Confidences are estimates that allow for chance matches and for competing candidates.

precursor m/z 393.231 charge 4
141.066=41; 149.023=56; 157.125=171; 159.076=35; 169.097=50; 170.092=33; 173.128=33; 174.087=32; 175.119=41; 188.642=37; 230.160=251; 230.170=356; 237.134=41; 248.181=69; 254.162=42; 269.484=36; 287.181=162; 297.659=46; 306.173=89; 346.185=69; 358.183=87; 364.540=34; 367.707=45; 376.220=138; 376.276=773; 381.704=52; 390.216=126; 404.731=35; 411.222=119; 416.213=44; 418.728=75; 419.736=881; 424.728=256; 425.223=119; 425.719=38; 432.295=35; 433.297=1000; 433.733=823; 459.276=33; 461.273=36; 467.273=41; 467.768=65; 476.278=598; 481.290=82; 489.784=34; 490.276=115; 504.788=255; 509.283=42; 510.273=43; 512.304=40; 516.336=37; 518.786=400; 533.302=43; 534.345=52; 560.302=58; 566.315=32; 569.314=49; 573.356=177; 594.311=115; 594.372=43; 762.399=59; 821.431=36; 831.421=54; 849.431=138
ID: NSRPRPASLGTGK[TMT6plex]
Probability: 0.99
Alternatives: none close
Mods: a TMT 6/10/11-plex tag on K13; Share of listed intensity explained: 61%; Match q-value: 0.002; Protein match: Specifically androgen-regulated gene protein (SARG, Q9BW04); Protein positions: 525-537; Measured neutral mass: 1568.895 Da
Interpreted peaks:
* 376.276 = y1
* 188.642 = y1 2+
* 433.297 = y2
* 534.345 = y3
* 358.183 = b3
* 306.173 = b5 2+
* 390.216 = b7 2+
* 433.733 = b8 2+
* 490.276 = b9 2+
* 518.786 = b10 2+
* 569.314 = b11 2+
* 516.336 = y3-H2O
* 573.356 = y4-H2O
* 287.181 = y4-H2O 2+
* 594.311 = b5-NH3
* 297.659 = b5-NH3 2+
* 346.185 = b6-NH3 2+
* 762.399 = b7-NH3
* 381.704 = b7-NH3 2+
* 849.431 = b8-NH3
* 424.728 = b8-H2O 2+
* 425.223 = b8-NH3 2+
* 510.273 = b10-NH3 2+
* 560.302 = b11-H2O 2+
* 174.087 = a2
* 141.066 = internal AS-H2O
* 159.076 = internal AS
* 169.097 = internal PA
* 254.162 = internal RP
* 509.283 = internal PRPAS
* 230.170 = whole tag

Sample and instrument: Species: Homo sapiens. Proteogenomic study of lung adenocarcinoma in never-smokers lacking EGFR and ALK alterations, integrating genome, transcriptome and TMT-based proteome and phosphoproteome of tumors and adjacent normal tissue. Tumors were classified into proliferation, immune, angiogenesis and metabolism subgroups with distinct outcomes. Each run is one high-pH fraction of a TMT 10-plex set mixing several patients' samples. Digestion was done with trypsin. Acquisition: HCD on Q Exactive.